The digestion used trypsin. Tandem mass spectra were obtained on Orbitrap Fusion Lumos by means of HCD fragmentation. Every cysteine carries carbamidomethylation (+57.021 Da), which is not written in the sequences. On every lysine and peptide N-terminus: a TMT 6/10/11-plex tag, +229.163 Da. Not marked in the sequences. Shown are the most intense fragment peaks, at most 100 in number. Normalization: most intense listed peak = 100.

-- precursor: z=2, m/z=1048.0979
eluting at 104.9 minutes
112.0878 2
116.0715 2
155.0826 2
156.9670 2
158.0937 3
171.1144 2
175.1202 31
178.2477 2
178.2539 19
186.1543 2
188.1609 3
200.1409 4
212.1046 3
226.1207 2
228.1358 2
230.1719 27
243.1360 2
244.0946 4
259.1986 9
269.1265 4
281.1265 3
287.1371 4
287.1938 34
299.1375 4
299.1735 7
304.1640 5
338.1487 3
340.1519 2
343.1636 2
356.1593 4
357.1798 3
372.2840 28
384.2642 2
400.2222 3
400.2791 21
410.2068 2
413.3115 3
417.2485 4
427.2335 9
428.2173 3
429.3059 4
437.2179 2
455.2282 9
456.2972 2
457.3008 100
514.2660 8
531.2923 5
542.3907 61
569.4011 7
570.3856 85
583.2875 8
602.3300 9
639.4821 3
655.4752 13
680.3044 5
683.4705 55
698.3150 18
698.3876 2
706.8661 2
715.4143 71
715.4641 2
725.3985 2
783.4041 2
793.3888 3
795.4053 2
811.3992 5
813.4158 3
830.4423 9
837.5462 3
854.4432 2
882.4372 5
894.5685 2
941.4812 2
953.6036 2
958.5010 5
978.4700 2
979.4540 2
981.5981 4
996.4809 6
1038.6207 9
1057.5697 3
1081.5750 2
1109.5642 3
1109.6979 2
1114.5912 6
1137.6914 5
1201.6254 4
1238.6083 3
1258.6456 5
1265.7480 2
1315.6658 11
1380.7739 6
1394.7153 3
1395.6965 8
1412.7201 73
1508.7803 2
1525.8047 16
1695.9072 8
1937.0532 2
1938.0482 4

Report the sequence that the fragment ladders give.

The precursor m/z of 1048.0979 at charge 2+ translates to a neutral mass of 2094.181 Da.

Series: y; read from: C-terminus; start: water plus a proton (19.018):
y1 175.1202: +156.1024 = R
y2 304.1640: +129.0438 = E
y3 417.2485: +113.0845 = L/I
y4 531.2923: +114.0438 = N
y5 602.3300: +71.0377 = A
y6 715.4143: +113.0843 = L/I
y7 830.4423: +115.0280 = D
y8 958.5010: +128.0587 = Q
y9 1057.5697: +99.0687 = V
y10 1114.5912: +57.0215 = G
y11 1201.6254: +87.0342 = S
y12 1258.6456: +57.0202 = G
y13 1315.6658: +57.0202 = G
y14 1412.7201: +97.0543 = P
y15 1525.8047: +113.0846 = L/I
y17 1695.9072: +170.1025 = a gap, perhaps A + V, or G + L/I
Gap between the last y ion and the whole peptide (MH+): 399.28 = a gap, perhaps A + V, or G + L/I, after taking off the terminal +229.16

Reading from the N-terminal end, the b series starts at a proton (1.007):
b1 287.1938: +286.1865 = G with the terminal +229.16
b2 400.2791: +113.0853 = L/I
b3 457.3008: +57.0217 = G
b4 570.3856: +113.0848 = L/I
b5 683.4705: +113.0849 = L/I
b7 837.5462: +154.0757 = a gap, perhaps G + P
b8 894.5685: +57.0223 = G
b9 981.5981: +87.0296 = S
b10 1038.6207: +57.0226 = G
b11 1137.6914: +99.0707 = V
b12 1265.7480: +128.0566 = Q
b13 1380.7739: +115.0259 = D

Calculated mass 2094.164 Da; matched peptide GIGILPGGSGVQDLANIER. The mass differences alone cannot distinguish L from I.

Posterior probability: 0.99
Annotation:
| m/z | ion |
|---|---|
| 112.0878 | immonium R-NH3 |
| 155.0826 | int PG |
| 158.0937 | y1-NH3 |
| 171.1144 | int IG |
| 175.1202 | y1 |
| 200.1409 | int VQ-CO |
| 212.1046 | int PGG |
| 228.1358 | int VQ |
| 230.1719 | tag ion |
| 243.1360 | int IE |
| 244.0946 | int QD |
| 259.1986 | a1 |
| 287.1371 | y2-NH3 |
| 287.1938 | b1 |
| 299.1375 | int PGGS |
| 299.1735 | int LAN |
| 304.1640 | y2 |
| 343.1636 | int VQD |
| 356.1593 | int PGGSG |
| 357.1798 | int QDL |
| 372.2840 | a2 |
| 400.2222 | y3-NH3 |
| 400.2791 | b2 |
| 417.2485 | y3 |
| 428.2173 | int QDLA |
| 429.3059 | a3 |
| 455.2282 | int PGGSGV |
| 457.3008 | b3 |
| 514.2660 | y4-NH3 |
| 531.2923 | y4 |
| 542.3907 | a4 |
| 570.3856 | b4 |
| 602.3300 | y5 |
| 655.4752 | a5 |
| 683.4705 | b5 |
| 698.3876 | y6-NH3 |
| 706.8661 | y14++ |
| 715.4143 | y6 |
| 813.4158 | y7-NH3 |
| 830.4423 | y7 |
| 837.5462 | b7 |
| 894.5685 | b8 |
| 941.4812 | y8-NH3 |
| 953.6036 | a9 |
| 958.5010 | y8 |
| 981.5981 | b9 |
| 1038.6207 | b10 |
| 1057.5697 | y9 |
| 1109.6979 | a11 |
| 1114.5912 | y10 |
| 1137.6914 | b11 |
| 1201.6254 | y11 |
| 1258.6456 | y12 |
| 1265.7480 | b12 |
| 1315.6658 | y13 |
| 1380.7739 | b13 |
| 1394.7153 | y14-H2O |
| 1395.6965 | y14-NH3 |
| 1412.7201 | y14 |
| 1508.7803 | y15-NH3 |
| 1525.8047 | y15 |
| 1695.9072 | y17 |